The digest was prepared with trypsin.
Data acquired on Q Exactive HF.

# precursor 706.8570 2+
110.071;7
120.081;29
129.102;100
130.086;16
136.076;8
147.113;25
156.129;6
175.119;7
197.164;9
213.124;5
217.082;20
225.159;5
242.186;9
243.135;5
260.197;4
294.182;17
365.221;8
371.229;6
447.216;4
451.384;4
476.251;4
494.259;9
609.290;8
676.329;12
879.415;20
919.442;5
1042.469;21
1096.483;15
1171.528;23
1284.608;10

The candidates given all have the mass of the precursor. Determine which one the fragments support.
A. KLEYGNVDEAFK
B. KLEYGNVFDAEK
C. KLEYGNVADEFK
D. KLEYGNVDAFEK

KLEYGNVDEAFK, option A.

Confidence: 99%
Fragment assignments:
y1 147.113
y2 294.182
y3 365.221
y4 494.259
y5 609.290
y8 879.415
y9 1042.469
y10 1171.528
y11 1284.608
b2 242.186
b3 371.229
b8 919.442
y1-H2O 129.102
y1-NH3 130.086
y4-H2O 476.251
b2-NH3 225.159
int LE 243.135
F immonium 120.081
Y immonium 136.076